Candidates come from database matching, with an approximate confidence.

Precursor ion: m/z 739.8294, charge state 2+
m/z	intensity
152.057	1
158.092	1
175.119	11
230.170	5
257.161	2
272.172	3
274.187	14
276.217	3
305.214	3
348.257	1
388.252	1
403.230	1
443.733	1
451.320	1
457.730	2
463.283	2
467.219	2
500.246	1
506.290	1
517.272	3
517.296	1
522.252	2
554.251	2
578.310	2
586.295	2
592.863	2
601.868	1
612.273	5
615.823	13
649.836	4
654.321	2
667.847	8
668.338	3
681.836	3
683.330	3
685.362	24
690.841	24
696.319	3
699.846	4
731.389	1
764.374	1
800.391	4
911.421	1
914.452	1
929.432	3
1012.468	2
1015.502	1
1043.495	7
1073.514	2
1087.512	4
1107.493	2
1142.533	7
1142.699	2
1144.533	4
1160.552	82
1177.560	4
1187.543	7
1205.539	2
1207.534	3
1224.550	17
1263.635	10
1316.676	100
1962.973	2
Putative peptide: [TMTpro]-M[Oxidation]EDVS[Phospho]NEVR [0.99]
Molecular formula: C50[13C]7H97N14[15N]2O25PS; Theoretical neutral mass: 1477.6445 Da; Precursor error: -0.1 ppm; Intensity explained: 23%; Observed mass: 1477.644 Da; Residues the ladder does not order: M1-D3, V4-S5
Ions assigned:
y1: 175.12
y2: 274.19
y3: 403.23
y4: 517.27
b3: 696.32
y1-NH3: 158.09
y2-NH3: 257.16
y4-NH3: 500.25
y5-H3PO4: 586.30
y6-H3PO4: 685.36
y7-H3PO4: 800.39
y8-H3PO4: 929.43
b2-CH4SO: 517.30
b4-CH4SO: 731.39
b7-H3PO4: 1107.49
precursor-H3PO4^2: 690.84
whole tag: 305.21

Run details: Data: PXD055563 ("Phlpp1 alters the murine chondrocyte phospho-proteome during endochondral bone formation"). The sample was sourced from Mus musculus. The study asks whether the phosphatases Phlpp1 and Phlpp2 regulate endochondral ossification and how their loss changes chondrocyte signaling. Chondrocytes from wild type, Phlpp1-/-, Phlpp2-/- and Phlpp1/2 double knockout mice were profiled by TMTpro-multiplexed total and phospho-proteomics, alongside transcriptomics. Experimental condition: material: chondrocytes; extract: phosphopeptide enriched (Fe-NTA); fraction: 10. The proteins had been digested by trypsin. Source instrument: Orbitrap Fusion Lumos.